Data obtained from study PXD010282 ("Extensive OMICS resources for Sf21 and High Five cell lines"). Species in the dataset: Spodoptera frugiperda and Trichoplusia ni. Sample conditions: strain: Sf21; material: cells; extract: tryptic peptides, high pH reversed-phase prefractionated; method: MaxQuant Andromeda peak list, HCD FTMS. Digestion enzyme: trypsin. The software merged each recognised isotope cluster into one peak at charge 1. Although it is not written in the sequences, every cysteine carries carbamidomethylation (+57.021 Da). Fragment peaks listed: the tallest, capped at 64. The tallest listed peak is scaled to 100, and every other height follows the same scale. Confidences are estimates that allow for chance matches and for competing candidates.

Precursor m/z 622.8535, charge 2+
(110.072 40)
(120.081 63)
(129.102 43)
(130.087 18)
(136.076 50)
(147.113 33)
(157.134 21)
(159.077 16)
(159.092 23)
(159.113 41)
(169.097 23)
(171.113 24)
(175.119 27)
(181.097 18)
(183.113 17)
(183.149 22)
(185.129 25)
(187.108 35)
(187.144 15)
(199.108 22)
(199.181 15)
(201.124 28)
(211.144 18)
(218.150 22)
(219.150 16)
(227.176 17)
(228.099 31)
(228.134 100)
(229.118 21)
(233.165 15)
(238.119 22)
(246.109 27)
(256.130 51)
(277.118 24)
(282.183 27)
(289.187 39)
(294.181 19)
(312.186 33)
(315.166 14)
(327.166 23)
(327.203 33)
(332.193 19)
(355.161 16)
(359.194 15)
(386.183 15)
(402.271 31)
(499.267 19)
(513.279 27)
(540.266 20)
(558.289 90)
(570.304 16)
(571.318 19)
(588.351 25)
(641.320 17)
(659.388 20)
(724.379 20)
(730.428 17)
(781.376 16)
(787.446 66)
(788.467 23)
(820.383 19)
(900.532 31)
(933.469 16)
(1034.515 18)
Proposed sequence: VSSALGAAWLAAK [99%]
Formula: C57H93N15O16; Monoisotopic mass: 1243.6925 Da; Error: -0.0 ppm; Intensity explained: 38%; Cleavages seen: 10 of 12; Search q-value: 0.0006; Precursor neutral mass: 1243.692 Da; Order taken from the database: V1-S2, S3-A4
Peak assignments:
- 147.113: y1
- 218.150: y2
- 289.187: y3
- 402.271: y4
- 588.351: y5
- 659.388: y6
- 730.428: y7
- 787.446: y8
- 900.532: y9
- 187.108: b2
- 129.102: y1-H2O
- 130.087: y1-NH3
- 201.124: y2-NH3
- 169.097: b2-H2O
- 256.130: b3-H2O
- 327.166: b4-H2O
- 159.113: a2
- 228.099: internal SSA-H2O
- 246.109: internal SSA
- 359.194: internal SSAL
- 386.183: internal GAAW
- 159.092: Imm-W